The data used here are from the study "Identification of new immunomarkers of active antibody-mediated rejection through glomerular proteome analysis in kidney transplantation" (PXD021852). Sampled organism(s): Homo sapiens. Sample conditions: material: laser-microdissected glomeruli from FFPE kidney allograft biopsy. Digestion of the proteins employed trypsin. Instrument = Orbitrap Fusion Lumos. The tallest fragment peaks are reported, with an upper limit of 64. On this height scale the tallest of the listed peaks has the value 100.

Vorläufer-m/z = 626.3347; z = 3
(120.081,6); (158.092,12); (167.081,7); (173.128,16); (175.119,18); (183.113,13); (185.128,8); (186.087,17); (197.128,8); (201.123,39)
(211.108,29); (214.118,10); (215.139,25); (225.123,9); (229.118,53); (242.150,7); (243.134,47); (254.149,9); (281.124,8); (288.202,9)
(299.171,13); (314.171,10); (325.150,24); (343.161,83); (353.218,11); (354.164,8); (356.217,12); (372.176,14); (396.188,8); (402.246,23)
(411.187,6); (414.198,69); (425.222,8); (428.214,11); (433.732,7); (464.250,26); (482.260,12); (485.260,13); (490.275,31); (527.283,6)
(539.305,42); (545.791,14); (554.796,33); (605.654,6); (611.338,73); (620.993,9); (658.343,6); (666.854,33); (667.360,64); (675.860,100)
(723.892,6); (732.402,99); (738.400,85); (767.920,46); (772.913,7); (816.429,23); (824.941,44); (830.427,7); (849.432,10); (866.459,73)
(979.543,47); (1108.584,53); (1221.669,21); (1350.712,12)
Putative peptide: T[Formyl]VNALEIELQAQHNLR
Conf.: 65%
Next best: [Formyl]-TVNALEIELQAQHNLR [20%]; something unlisted [15%]
Localization is not certain.
Precursor neutral mass: 1875.982 Da
Fragment ions, assuming the first: 175.119 (y1); 288.202 (y2); 402.246 (y3); 539.305 (y4); 667.360 (y5); 738.400 (y6); 866.459 (y7); 433.732 (y7^2+); 979.543 (y8); 490.275 (y8^2+); 1108.584 (y9); 554.796 (y9^2+); 1221.669 (y10); 611.338 (y10^2+); 1350.712 (y11); 675.860 (y11^2+); 732.402 (y12^2+); 767.920 (y13^2+); 824.941 (y14^2+); 229.118 (b2); 343.161 (b3); 414.198 (b4); 527.283 (b5); 158.092 (y1-NH3); 849.432 (y7-NH3); 425.222 (y7-NH3^2+); 545.791 (y9-H2O^2+); 666.854 (y11-H2O^2+); 723.892 (y12-NH3^2+); 816.429 (y14-NH3^2+); 211.108 (b2-H2O); 325.150 (b3-H2O); 396.188 (b4-H2O); 201.123 (a2); 185.128 (internal-AL); 186.087 (internal-NA); 214.118 (internal-VN); 215.139 (internal-LE-CO); 225.123 (internal-LE-H2O); 242.150 (internal-LQ); 243.134 (internal-LE); 299.171 (internal-NAL); 314.171 (internal-ALE); 354.164 (internal-EIE-H2O); 356.217 (internal-LEI); 372.176 (internal-EIE); 428.214 (internal-NALE); 485.260 (internal-LEIE)